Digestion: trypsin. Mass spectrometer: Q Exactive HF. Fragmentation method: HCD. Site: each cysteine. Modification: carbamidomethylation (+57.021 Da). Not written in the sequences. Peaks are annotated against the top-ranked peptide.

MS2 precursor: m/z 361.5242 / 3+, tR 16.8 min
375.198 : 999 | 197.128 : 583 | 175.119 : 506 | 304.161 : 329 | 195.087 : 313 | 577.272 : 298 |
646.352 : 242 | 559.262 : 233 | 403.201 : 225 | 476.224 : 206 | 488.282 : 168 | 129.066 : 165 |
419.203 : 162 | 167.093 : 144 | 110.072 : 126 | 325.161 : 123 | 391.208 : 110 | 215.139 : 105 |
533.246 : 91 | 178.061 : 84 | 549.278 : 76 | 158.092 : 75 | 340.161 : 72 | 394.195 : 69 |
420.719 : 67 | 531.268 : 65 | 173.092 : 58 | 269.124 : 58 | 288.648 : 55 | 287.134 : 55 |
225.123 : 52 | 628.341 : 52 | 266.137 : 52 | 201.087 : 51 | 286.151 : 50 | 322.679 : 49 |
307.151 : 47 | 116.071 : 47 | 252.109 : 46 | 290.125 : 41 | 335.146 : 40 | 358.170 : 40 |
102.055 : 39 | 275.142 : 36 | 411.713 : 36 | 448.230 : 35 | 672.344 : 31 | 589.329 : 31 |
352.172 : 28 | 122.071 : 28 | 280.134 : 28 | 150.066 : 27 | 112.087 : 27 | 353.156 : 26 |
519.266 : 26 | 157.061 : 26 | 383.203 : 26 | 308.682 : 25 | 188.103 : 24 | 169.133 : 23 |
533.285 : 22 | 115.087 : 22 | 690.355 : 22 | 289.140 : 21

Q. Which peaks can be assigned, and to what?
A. 175.119 y1 +R; 304.161 y2 +E; 375.198 y3 +A; 188.103 y3²⁺; 488.282 y4 +L; 589.329 y5 +T; 646.352 y6 +G; 420.719 y8²⁺ +GH; 158.092 y1-NH3; 286.151 y2-H2O; 287.134 y2-NH3; 358.170 y3-NH3; 628.341 y6-H2O; 383.203 y7-H2O²⁺; 411.713 y8-H2O²⁺; 225.123 b2-H2O; 419.203 b4-H2O; 476.224 b5-H2O; 577.272 b6-H2O; 289.140 b6-H2O²⁺; 690.355 b7-H2O; 102.055 a1; 215.139 a2; 167.093 internal GH-CO; 173.092 internal AE-CO; 195.087 internal GH; 201.087 internal AE; 252.109 internal GHG; 353.156 internal GHGT; 110.072 imm H; 112.087 imm R-NH3

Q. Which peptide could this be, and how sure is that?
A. EIGHGTLAER
Probability: 99%